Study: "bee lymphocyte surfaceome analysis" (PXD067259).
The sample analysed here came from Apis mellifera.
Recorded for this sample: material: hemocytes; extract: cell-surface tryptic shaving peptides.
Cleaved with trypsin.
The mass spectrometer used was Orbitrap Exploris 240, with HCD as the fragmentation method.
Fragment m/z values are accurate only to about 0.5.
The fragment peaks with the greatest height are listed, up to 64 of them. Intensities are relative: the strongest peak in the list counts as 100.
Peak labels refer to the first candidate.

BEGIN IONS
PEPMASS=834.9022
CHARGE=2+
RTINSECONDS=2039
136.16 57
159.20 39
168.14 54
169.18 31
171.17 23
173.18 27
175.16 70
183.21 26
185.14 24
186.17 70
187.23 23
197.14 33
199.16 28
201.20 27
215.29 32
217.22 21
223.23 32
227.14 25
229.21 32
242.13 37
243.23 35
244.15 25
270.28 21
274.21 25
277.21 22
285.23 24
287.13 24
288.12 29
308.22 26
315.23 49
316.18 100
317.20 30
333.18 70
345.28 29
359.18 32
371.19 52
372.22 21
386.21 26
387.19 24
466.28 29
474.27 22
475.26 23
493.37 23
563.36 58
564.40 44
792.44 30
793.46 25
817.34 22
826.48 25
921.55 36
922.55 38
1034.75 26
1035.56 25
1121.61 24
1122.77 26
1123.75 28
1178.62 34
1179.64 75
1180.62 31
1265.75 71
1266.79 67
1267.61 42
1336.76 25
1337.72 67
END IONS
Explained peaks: y1 +R (175.16), y2 +V (274.21), y3 +A (345.28), y5 +AF (563.36), y7 +ND (792.44), y8 +E (921.55), y10 +SL (1121.61), y11 +G (1178.62), y12 +S (1265.75), y13 +A (1336.76), b2 +QG (186.17), b3 +F (333.18), y4-NH3 (475.26), b2-H2O (168.14), b3-H2O (315.23), b3-NH3 (316.18), b4-H2O (386.21), b5-NH3 or y4-H2O (474.27), y12 13C (1266.79)
Best candidate: QGFASGSLENDAFAVR
Posterior probability: 99%
Mods: none; Elemental formula: C72H109N21O25; Matched intensity: 39%; Cleavages seen: 11 of 15; Protein's organism: Apis mellifera; Peptide ends: one end was not made by the enzyme; Residues the ladder does not order: Q1-G2, S7-L8, N10-D11, A12-F13